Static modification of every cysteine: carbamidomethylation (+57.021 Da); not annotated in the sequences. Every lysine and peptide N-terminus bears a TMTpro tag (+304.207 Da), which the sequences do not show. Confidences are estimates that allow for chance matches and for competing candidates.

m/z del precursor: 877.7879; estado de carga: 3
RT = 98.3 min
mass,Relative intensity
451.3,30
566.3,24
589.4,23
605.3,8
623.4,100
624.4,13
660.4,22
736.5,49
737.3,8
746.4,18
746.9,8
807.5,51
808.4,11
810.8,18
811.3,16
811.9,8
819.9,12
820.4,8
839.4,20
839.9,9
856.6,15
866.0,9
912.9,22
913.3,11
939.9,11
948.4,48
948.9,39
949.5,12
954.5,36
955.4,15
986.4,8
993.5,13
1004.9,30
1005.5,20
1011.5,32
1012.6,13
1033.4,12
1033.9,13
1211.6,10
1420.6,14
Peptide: NGIAFM[+15.9949]GPPSQAM[+15.9949]WALGDK (confident)
Elemental formula: C105[13C]14H185N25[15N]4O33S2
Calculated monoisotopic mass: 2630.3482 Da
Error: -2.4 ppm
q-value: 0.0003
From protein: Acetyl-CoA carboxylase 1 (ACACA, Q13085)
Protein positions: 225-243
Measured neutral mass: 2630.342 Da
Order not shown by the fragments: N1-I3, F5-M6, P8-Q11, W14-A15
Peak identities:
| m/z | ion |
|---|---|
| 451.3 | y1 |
| 566.3 | y2 |
| 589.4 | b3 |
| 605.3 | y3-18 |
| 623.4 | y3 |
| 624.4 | y3 13C |
| 660.4 | b4 |
| 736.5 | y4 |
| 746.4 | b12^2+ |
| 807.5 | y5 or b5 |
| 810.8 | y12^2+ or b13-18^2+ |
| 819.9 | b13^2+ |
| 839.4 | y13^2+ |
| 912.9 | b14^2+ or y14^2+ |
| 948.4 | b15^2+ |
| 954.5 | b6 |
| 955.4 | b6 13C |
| 986.4 | y15^2+ |
| 993.5 | y6 |
| 1004.9 | b16^2+ |
| 1011.5 | b7 |
| 1012.6 | b7 13C |
| 1033.9 | b17^2+ |
| 1211.6 | y8 |
| 1420.6 | b11 |

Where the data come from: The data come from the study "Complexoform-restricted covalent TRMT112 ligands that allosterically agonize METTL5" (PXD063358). Sampled organism(s): Homo sapiens. Sample details: strain: Ramos; material: cells; extract: streptavidin enrichment of probe-labelled proteins (protein-directed ABPP); method: TMT multiplex, MS3, Orbitrap; multiplexed conditions: DMSO or competitors FWG-1A, FWG-1B, FWG-2A, FWG-2B (50 µM, 3 h) followed by alkyne probes FWG-3A, FWG-3B, FWG-4A, FWG-4B (10 µM, 1 h); fraction: 09. Protease: trypsin. Fragmentation type: CID. Fragments were measured at unit resolution, so match them within 0.5 m/z.